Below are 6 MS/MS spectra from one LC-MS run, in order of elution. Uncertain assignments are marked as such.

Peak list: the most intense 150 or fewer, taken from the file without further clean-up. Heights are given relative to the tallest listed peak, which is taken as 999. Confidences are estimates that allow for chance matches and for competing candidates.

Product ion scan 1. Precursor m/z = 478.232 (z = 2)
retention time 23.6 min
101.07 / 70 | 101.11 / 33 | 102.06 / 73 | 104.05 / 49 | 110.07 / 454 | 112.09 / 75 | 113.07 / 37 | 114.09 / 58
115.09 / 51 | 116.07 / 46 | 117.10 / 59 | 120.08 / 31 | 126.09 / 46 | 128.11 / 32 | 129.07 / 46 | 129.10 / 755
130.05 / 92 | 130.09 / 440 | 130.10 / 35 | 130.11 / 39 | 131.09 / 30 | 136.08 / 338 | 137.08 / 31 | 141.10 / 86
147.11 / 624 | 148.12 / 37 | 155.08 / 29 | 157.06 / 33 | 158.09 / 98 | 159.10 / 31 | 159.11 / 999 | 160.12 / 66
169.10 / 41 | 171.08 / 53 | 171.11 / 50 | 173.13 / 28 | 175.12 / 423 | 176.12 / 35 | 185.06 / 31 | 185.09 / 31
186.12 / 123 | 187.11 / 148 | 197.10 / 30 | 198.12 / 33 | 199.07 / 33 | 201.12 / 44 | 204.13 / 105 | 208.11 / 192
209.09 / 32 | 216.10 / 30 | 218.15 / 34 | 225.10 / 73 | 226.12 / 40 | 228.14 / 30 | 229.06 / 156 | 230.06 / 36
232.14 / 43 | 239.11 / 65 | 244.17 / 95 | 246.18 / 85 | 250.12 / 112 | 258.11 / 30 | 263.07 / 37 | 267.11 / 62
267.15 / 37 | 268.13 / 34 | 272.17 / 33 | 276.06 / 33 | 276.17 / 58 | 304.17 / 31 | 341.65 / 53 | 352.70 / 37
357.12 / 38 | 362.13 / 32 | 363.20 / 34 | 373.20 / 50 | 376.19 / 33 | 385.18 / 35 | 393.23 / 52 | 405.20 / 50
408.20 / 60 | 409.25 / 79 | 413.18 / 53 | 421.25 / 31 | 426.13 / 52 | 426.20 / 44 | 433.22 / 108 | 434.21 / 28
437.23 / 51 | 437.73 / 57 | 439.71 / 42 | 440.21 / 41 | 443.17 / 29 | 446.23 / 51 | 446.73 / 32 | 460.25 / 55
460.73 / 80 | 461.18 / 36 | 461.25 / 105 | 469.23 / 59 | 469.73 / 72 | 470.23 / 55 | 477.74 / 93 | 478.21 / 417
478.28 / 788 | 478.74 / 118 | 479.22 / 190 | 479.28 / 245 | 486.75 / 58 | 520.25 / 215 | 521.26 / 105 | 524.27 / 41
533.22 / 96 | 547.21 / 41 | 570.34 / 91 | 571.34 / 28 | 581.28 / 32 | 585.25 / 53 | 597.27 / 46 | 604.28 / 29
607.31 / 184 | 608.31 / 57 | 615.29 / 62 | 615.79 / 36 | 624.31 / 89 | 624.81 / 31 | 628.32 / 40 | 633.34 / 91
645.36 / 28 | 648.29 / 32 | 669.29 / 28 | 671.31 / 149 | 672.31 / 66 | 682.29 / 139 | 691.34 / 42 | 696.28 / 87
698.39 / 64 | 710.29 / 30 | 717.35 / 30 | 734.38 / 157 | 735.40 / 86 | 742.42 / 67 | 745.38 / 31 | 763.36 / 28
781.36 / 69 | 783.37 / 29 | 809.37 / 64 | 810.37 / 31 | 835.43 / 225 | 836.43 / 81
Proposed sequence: (ac)-NKM(ox)DYVK, 0.85
Mods: acetylation on the N-terminus and oxidation on M3 | Theoretical neutral mass: 954.4481 Da | Share of listed intensity explained: 26%
Interpreted peaks: 101.11 is Imm-K, 104.05 is Imm-M, 129.07 is a1, 129.10 is y1-H2O, 130.09 is y1-NH3, 131.09 is y1-NH3 isotope, 136.08 is Imm-Y, 137.08 is Imm-Y isotope, 147.11 is y1, 148.12 is y1 isotope, 157.06 is b1, 246.18 is y2, 267.15 is b2-H2O, 268.13 is b2-NH3, 409.25 is y3, 426.13 is internal M(ox)DY, 446.23 is precursor-CH4SO(2+), 446.73 is precursor-CH4SO(2+) isotope, 469.23 is precursor-H2O(2+), 469.73 is precursor-NH3(2+), 470.23 is precursor-NH3(2+) isotope, 524.27 is y4, 547.21 is b4, 607.31 is y5-CH4SO, 608.31 is y5-CH4SO isotope, 671.31 is y5, 672.31 is y5 isotope, 710.29 is b5, 809.37 is b6, 810.37 is b6 isotope

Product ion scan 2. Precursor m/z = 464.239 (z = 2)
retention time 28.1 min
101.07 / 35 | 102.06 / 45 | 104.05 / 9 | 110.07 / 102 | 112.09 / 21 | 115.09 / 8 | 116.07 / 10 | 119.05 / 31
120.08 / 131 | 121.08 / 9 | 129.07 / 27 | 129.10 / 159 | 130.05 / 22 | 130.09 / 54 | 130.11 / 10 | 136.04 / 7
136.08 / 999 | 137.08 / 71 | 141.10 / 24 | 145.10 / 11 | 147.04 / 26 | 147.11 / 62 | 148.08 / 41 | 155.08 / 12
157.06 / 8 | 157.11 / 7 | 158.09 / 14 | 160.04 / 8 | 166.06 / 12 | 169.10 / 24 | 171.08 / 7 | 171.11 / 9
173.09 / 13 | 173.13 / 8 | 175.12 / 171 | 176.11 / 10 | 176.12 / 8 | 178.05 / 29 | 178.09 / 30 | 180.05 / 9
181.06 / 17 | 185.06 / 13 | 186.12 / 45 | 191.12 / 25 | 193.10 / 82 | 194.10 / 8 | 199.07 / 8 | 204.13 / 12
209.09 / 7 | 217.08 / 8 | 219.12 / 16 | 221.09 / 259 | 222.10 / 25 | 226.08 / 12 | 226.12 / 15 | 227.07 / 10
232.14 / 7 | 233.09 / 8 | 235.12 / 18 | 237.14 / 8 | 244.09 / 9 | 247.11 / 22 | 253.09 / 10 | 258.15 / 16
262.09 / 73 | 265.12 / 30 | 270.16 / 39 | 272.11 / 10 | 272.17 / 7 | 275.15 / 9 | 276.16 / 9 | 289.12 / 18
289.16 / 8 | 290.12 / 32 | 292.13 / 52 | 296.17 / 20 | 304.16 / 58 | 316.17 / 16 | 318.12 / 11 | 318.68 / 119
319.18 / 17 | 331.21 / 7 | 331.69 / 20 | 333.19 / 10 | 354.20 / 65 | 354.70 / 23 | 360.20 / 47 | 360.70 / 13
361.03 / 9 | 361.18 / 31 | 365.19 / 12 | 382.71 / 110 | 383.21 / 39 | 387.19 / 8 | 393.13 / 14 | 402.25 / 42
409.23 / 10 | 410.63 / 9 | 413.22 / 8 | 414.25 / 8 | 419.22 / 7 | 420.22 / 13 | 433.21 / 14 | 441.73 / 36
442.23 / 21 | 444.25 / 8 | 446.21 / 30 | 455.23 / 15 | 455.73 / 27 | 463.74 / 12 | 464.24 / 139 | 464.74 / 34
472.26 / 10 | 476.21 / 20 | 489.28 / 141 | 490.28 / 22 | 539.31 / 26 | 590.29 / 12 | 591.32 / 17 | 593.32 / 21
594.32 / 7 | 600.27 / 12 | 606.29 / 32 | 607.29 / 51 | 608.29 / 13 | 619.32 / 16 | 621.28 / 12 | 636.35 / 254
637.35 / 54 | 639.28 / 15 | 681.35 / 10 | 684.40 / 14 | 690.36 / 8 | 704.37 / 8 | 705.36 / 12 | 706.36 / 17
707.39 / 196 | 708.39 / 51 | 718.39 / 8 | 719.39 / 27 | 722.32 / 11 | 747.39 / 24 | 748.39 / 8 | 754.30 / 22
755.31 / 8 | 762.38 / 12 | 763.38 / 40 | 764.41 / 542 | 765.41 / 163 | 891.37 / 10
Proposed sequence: YGAFK(cam)ER, 0.75
Interpreted peaks: 101.07 is internal GA-CO, 102.06 is Imm-E, 112.09 is Imm-R-NH3, 120.08 is Imm-F, 121.08 is Imm-F isotope, 129.07 is internal GA, 136.08 is Imm-Y, 137.08 is Imm-Y isotope, 157.11 is y1-H2O, 158.09 is y1-NH3, 175.12 is y1, 176.12 is y1 isotope, 193.10 is a2, 194.10 is a2 isotope, 221.09 is b2, 222.10 is b2 isotope, 292.13 is b3, 304.16 is y2, 318.68 is y4(2+), 319.18 is y4(2+) isotope, 333.19 is internal FK(cam), 354.20 is y5(2+), 354.70 is y5(2+) isotope, 382.71 is y6(2+), 383.21 is y6(2+) isotope, 455.73 is precursor-NH3(2+), 472.26 is y3-NH3, 489.28 is y3, 490.28 is y3 isotope, 607.29 is b5-NH3, 608.29 is b5-NH3 isotope, 619.32 is y4-NH3, 636.35 is y4, 637.35 is y4 isotope, 690.36 is y5-NH3, 707.39 is y5, 708.39 is y5 isotope, 747.39 is y6-NH3, 748.39 is y6-NH3 isotope, 764.41 is y6, 765.41 is y6 isotope

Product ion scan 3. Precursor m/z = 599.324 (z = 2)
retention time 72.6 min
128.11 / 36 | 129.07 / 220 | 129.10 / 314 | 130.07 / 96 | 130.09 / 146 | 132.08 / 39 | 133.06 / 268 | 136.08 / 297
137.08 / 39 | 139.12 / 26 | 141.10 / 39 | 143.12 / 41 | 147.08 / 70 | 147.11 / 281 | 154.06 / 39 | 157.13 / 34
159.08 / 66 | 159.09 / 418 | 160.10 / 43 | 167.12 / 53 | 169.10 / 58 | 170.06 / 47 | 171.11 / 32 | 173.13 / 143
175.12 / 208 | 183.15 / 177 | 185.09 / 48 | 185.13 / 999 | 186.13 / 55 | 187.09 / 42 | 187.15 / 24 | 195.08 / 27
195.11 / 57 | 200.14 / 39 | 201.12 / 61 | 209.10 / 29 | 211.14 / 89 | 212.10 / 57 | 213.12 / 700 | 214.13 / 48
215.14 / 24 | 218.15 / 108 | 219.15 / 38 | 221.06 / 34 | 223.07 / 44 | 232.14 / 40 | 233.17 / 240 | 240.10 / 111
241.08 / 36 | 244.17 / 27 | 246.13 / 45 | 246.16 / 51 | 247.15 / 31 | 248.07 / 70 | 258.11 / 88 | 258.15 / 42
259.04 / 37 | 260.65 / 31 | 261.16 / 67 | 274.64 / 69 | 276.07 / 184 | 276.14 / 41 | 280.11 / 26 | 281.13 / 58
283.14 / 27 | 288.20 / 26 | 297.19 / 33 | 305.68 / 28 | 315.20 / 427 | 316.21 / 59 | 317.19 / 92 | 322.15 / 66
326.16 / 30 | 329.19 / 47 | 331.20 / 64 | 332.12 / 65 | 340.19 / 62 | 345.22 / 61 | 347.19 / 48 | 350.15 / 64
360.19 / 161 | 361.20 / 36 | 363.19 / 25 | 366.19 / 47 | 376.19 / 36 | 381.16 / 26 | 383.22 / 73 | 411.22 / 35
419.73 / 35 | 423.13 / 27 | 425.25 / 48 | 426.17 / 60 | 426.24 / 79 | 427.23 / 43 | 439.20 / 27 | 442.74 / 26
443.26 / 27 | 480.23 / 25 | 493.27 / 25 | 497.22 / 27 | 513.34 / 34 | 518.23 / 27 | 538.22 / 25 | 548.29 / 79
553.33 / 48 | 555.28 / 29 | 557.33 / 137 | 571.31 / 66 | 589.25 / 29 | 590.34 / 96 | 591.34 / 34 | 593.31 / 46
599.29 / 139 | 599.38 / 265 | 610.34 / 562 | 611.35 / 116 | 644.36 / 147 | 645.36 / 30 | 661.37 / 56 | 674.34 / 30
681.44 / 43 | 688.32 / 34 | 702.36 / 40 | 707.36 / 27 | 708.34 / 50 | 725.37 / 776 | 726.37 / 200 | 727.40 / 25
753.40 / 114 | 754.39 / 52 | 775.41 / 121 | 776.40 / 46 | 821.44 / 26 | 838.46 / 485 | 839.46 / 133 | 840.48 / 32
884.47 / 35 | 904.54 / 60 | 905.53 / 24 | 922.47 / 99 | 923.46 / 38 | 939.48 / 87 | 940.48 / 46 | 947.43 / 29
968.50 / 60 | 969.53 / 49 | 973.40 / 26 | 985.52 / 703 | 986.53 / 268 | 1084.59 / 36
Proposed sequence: (ac)-AVFIDGGIHAR, 0.85
Mods: acetylation on the N-terminus | Theoretical neutral mass: 1196.6302 Da | Share of listed intensity explained: 43%
Interpreted peaks: 143.12 is internal GI-CO, 171.11 is internal GI, 175.12 is y1, 185.13 is a2, 186.13 is a2 isotope, 195.11 is b2-H2O, 209.10 is internal HA, 213.12 is b2, 214.13 is b2 isotope, 233.17 is internal FI-CO, 261.16 is internal FI, 305.68 is y6(2+), 360.19 is b3, 361.20 is b3 isotope, 363.19 is y7(2+), 366.19 is y3-NH3, 376.19 is internal FID, 383.22 is y3, 419.73 is y8(2+), 493.27 is y9(2+), 553.33 is y5, 610.34 is y6, 611.35 is y6 isotope, 707.36 is y7-H2O, 708.34 is y7-NH3, 725.37 is y7, 726.37 is y7 isotope, 821.44 is y8-NH3, 838.46 is y8, 839.46 is y8 isotope, 968.50 is y9-NH3, 985.52 is y9, 986.53 is y9 isotope, 1084.59 is y10

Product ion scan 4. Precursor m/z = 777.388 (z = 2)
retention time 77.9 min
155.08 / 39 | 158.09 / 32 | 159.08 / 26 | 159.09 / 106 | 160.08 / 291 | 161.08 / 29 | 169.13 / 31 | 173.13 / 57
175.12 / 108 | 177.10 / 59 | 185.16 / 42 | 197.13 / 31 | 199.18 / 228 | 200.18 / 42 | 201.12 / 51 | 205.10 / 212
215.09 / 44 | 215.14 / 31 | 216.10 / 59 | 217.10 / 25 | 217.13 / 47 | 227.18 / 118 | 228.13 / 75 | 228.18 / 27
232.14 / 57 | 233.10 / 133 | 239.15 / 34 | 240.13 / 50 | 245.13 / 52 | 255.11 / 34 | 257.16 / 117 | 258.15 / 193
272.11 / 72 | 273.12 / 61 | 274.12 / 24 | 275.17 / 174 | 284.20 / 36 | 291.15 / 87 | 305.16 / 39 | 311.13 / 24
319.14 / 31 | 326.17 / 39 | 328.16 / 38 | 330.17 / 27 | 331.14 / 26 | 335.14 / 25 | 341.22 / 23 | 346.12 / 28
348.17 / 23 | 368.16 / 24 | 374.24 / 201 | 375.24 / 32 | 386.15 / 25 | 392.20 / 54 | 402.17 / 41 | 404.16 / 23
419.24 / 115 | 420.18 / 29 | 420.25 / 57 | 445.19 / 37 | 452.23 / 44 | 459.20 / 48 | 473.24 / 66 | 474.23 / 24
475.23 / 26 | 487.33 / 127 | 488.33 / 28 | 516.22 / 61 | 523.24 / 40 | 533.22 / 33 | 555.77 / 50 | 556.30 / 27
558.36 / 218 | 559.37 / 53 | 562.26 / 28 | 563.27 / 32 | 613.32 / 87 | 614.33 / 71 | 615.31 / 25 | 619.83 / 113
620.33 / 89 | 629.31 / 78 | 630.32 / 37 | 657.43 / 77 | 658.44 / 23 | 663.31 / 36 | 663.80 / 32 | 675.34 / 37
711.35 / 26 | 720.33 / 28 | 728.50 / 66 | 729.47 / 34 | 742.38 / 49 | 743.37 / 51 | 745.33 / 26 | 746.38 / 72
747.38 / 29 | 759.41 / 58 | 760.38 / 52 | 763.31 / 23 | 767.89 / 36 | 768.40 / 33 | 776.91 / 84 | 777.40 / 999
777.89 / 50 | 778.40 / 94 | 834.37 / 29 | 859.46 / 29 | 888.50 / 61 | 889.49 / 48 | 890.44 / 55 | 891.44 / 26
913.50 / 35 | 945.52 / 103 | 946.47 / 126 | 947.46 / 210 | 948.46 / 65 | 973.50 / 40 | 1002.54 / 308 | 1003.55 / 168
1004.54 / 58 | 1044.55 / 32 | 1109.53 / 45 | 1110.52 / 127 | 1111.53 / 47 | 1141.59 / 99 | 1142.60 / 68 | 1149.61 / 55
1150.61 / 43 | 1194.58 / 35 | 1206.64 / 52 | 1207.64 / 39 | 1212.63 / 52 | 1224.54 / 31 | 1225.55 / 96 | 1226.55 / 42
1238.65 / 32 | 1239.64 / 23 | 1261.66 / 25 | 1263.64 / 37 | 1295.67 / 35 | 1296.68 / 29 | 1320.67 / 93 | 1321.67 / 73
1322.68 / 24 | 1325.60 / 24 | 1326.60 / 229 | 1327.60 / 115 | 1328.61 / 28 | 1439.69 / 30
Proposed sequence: MTGGGFGGC(cam)AVALVQK as its M+1 isotope, 0.99
Mods: carbamidomethylation on C9 | Theoretical neutral mass: 1551.7538 Da | Share of listed intensity explained: 30%
Interpreted peaks: 205.10 is a2, 215.09 is b2-H2O, 216.10 is internal TGG, 233.10 is b2, 257.16 is y2-H2O, 258.15 is y2-NH3, 272.11 is b3-H2O, 273.12 is internal TGGG, 275.17 is y2, 284.20 is internal VAL, 319.14 is internal GGGF, 331.14 is internal C(cam)AV, 341.22 is internal LVQ, 346.12 is internal GGC(cam)A, 374.24 is y3, 375.24 is y3 isotope, 386.15 is b5-H2O, 404.16 is b5, 487.33 is y4, 488.33 is y4 isotope, 533.22 is b6-H2O, 558.36 is y5, 559.37 is y5 isotope, 657.43 is y6, 658.44 is y6 isotope, 888.50 is y8, 945.52 is y9, 1002.54 is y10, 1003.55 is y10 isotope, 1149.61 is y11, 1150.61 is y11 isotope, 1206.64 is y12, 1207.64 is y12 isotope, 1263.64 is y13, 1320.67 is y14, 1321.67 is y14 isotope, 1322.68 is y14 2nd isotope

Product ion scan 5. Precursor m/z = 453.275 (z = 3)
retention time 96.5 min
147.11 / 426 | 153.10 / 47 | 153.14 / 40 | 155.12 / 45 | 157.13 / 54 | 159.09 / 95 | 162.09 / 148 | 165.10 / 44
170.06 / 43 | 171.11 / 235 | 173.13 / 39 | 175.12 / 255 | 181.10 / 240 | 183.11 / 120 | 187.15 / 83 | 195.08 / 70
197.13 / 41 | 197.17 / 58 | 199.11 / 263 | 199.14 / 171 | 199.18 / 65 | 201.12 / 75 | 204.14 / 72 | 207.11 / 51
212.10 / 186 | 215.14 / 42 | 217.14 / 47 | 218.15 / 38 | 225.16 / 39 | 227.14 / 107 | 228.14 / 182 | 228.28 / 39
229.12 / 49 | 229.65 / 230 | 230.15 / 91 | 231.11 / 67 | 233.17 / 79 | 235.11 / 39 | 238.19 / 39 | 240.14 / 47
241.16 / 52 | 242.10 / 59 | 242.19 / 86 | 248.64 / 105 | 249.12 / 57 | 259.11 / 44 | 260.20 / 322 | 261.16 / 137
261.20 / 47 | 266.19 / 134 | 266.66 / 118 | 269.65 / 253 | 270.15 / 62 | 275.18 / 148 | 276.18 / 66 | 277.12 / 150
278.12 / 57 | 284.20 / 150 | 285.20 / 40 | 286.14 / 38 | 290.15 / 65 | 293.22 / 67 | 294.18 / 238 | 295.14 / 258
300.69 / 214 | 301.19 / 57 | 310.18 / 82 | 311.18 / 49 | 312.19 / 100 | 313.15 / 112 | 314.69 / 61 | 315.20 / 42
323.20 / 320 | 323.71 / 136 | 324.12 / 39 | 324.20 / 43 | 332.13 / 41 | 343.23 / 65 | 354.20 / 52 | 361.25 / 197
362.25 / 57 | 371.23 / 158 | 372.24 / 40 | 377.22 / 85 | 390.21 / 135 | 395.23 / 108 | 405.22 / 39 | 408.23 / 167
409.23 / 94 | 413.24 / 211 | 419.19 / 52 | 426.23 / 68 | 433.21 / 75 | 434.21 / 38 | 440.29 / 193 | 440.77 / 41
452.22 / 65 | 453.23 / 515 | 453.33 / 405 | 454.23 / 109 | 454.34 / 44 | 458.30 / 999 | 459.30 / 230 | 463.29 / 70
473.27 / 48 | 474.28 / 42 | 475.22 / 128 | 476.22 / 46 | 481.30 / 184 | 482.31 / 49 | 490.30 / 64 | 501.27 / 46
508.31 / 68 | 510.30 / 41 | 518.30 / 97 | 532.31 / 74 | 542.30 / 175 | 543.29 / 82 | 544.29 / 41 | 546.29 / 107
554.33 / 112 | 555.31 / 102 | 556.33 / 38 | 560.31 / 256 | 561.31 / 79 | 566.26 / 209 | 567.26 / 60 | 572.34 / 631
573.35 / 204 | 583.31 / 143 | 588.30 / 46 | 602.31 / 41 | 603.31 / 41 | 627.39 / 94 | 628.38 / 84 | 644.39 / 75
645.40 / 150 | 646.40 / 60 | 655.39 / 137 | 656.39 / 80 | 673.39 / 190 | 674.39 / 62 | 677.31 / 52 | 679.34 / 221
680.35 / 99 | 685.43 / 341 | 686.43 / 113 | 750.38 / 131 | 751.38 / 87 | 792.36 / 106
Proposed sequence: (ac)-LKEFIINPTLK, 0.45; alternatively (ac)-LKEFIINPTIK, 0.45
These differ only by I and L, which have the same mass.
Interpreted peaks, assuming the first: 147.11 is y1, 229.65 is y4(2+), 230.15 is y4(2+) isotope, 242.19 is y2-H2O, 260.20 is y2, 266.19 is b2-H2O, 284.20 is b2, 285.20 is b2 isotope, 294.18 is internal PTL-H2O, 295.14 is internal NPT-H2O, 312.19 is internal PTL, 313.15 is internal NPT, 343.23 is y3-H2O, 361.25 is y3, 362.25 is y3 isotope, 395.23 is b3-H2O, 405.22 is internal KEF, 413.24 is b3, 426.23 is internal INPT, 440.29 is y4-H2O, 458.30 is y4, 459.30 is y4 isotope, 518.30 is internal KEFI, 532.31 is a4, 542.30 is b4-H2O, 554.33 is y5-H2O, 555.31 is y5-NH3, 560.31 is b4, 561.31 is b4 isotope, 572.34 is y5, 573.35 is y5 isotope, 645.40 is a5, 646.40 is a5 isotope, 655.39 is b5-H2O, 656.39 is b5-H2O isotope, 673.39 is b5, 674.39 is b5 isotope, 685.43 is y6, 686.43 is y6 isotope

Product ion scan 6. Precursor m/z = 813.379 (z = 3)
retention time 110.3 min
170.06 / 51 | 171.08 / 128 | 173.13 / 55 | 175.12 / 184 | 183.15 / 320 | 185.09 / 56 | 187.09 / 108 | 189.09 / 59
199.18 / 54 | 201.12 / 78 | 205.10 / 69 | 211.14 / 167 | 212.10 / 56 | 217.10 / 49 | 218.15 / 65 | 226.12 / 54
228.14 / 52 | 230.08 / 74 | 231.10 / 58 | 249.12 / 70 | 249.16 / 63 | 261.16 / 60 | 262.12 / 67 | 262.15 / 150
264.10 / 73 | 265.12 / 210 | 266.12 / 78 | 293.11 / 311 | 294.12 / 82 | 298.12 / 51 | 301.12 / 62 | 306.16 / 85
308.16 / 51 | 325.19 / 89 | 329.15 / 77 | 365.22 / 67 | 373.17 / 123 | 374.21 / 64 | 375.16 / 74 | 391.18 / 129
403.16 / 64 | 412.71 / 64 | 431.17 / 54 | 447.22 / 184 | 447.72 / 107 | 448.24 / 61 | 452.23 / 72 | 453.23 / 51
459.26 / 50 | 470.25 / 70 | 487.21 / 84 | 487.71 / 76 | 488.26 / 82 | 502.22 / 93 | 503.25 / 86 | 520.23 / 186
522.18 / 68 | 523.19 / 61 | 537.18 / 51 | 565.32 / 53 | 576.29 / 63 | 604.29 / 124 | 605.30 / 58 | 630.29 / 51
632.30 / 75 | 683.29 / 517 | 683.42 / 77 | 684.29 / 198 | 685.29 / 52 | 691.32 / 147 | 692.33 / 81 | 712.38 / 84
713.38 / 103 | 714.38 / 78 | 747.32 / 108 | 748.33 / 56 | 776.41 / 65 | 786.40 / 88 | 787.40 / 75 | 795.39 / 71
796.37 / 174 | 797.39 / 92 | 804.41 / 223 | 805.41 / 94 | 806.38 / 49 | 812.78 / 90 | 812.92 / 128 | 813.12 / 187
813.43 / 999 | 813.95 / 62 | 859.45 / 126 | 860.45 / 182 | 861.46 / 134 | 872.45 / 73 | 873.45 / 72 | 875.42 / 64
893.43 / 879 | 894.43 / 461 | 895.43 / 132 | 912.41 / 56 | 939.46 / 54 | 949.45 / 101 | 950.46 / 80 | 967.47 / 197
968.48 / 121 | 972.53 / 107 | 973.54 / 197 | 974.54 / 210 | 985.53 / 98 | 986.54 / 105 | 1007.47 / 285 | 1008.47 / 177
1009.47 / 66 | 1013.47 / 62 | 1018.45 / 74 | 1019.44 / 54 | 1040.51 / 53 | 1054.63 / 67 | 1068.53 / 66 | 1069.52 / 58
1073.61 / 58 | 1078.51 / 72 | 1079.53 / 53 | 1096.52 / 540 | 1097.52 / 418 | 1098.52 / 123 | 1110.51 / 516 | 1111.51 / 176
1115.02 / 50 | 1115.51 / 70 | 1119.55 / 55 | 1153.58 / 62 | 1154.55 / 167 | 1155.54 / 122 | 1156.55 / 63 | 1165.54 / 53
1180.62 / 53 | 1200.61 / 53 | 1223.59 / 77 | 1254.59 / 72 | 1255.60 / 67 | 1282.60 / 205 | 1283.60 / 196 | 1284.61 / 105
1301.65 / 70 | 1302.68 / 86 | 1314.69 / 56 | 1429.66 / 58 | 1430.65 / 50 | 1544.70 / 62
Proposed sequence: FGVYHSLYEWFNPIYEEDK as its M+2 isotope, 0.99
Mods: none | Theoretical neutral mass: 2435.1110 Da | Share of listed intensity explained: 44%
Interpreted peaks: 187.09 is b2-H2O, 205.10 is b2, 325.19 is internal NPI, 373.17 is y3-H2O, 391.18 is y3, 447.22 is y7(2+), 447.72 is y7(2+) isotope, 488.26 is internal NPIY, 502.22 is y4-H2O, 503.25 is internal PIYE, 520.23 is y4, 604.29 is b5, 605.30 is b5 isotope, 632.30 is internal PIYEE, 683.29 is y5, 684.29 is y5 isotope, 691.32 is b6, 747.32 is internal PIYEED, 748.33 is internal PIYEED isotope, 776.41 is a7, 786.40 is b7-H2O, 787.40 is b7-H2O isotope, 804.41 is b7, 805.41 is b7 isotope, 875.42 is y7-H2O, 893.43 is y7, 894.43 is y7 isotope, 895.43 is y7 2nd isotope, 949.45 is b8-H2O, 950.46 is b8-H2O isotope, 967.47 is b8, 968.48 is b8 isotope, 1007.47 is y8, 1008.47 is y8 isotope, 1009.47 is y8 2nd isotope, 1068.53 is a9, 1069.52 is a9 isotope, 1078.51 is b9-H2O, 1096.52 is b9, 1097.52 is b9 isotope, 1098.52 is b9 2nd isotope, 1154.55 is y9, 1155.54 is y9 isotope, 1156.55 is y9 2nd isotope, 1282.60 is b10, 1283.60 is b10 isotope, 1284.61 is b10 2nd isotope, 1429.66 is b11

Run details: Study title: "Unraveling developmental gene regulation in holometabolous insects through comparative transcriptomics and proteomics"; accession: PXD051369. The material is from Bombyx mori. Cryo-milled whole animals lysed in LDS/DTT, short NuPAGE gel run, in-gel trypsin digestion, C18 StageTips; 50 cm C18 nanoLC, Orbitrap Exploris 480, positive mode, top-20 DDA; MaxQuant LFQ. Conditions of this sample: material: whole animal; time: pupa, day 3 post-pupation; stage: pupa. enzyme=trypsin. Mass spectrometer: Orbitrap Exploris 480. Fragmentation method: HCD.